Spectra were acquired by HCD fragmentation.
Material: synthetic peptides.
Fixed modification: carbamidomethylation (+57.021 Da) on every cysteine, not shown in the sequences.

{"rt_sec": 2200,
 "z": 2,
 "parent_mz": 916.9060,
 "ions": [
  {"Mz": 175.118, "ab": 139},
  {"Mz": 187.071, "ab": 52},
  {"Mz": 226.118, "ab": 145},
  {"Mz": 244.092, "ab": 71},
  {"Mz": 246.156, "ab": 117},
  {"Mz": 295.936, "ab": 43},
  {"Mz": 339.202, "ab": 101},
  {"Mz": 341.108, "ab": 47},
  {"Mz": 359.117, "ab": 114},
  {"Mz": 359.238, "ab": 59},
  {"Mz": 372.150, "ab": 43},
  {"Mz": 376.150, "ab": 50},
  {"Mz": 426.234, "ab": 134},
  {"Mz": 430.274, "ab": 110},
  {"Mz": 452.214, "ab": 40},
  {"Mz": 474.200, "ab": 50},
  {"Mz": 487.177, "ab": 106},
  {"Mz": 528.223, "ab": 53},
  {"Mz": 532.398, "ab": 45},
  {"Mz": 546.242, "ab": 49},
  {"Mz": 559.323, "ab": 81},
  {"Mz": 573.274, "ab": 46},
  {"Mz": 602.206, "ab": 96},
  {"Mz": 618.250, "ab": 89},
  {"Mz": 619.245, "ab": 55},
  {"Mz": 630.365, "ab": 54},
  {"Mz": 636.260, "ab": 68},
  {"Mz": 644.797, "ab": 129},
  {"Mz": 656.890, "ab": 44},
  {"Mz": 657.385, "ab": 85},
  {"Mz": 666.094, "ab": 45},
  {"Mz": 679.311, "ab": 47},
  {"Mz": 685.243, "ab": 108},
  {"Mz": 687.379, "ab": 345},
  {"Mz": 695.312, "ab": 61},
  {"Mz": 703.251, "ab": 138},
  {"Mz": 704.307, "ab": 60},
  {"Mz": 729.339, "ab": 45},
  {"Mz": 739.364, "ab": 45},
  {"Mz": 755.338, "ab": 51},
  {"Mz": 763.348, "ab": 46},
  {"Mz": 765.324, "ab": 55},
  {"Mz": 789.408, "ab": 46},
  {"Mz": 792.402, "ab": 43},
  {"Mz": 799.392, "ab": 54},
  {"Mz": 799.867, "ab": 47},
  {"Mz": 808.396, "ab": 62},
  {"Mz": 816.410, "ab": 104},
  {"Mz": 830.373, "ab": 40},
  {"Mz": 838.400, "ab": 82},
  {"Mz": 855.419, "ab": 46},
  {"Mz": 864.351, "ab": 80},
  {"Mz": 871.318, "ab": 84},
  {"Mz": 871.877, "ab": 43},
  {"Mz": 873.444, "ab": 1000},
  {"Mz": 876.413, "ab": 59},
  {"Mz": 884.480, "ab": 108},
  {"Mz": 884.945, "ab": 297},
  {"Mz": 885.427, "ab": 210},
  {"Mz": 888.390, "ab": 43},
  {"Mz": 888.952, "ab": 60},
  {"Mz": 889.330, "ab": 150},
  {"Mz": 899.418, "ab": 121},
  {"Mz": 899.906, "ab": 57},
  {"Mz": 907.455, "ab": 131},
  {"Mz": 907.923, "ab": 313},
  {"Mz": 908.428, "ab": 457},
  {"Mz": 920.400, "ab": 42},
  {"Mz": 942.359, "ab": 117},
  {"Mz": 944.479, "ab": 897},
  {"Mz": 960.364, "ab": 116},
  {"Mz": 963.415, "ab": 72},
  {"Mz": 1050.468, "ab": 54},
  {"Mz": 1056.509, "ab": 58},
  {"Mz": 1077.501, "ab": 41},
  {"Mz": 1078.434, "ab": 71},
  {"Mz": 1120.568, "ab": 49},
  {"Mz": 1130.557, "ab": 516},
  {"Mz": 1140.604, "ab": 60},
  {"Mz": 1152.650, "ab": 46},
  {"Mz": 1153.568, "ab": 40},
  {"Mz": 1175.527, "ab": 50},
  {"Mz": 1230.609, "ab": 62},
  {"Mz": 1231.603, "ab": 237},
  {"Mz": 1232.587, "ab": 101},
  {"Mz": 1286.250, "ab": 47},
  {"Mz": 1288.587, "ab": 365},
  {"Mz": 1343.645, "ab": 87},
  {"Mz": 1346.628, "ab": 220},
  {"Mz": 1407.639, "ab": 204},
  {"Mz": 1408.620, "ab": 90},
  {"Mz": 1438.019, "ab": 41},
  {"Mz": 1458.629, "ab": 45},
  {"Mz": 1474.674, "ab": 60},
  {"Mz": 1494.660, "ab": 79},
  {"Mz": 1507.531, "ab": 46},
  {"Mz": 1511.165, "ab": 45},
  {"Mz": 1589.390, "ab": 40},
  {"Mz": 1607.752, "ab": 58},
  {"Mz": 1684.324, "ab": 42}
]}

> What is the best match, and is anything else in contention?
DGGEQDTWAGEGAEALAR [99%]

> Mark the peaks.
- y1, 175.12
- internal GE, 187.07
- internal QD, 244.09
- y2, 246.16
- b4-H2O, 341.11
- b4, 359.12
- y3, 359.24
- internal GGEQ, 372.15
- y4, 430.27
- internal DTWA, 474.20
- b5, 487.18
- y5, 559.32
- b6, 602.21
- y6, 630.37
- b7-H2O, 685.24
- y7, 687.38
- b7, 703.25
- y14-NH3++, 729.34
- y8-NH3, 799.39
- y8, 816.41
- y9-H2O, 855.42
- b8-H2O, 871.32
- y9, 873.44
- b8, 889.33
- b9-H2O, 942.36
- y10, 944.48
- b9, 960.36
- y11, 1130.56
- y12, 1231.60
- y13, 1346.63
- y14, 1474.67

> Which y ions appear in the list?
y1, y2, y3, y4, y5, y6, y7, y8, y9, y10, y11, y12, y13 and y14.

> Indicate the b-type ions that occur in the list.
b4, b5, b6, b7, b8 and b9.

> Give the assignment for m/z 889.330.
The peak at m/z 889.330 is assigned to b8, which represents the first 8 residues (DGGEQDTW), charge 1+.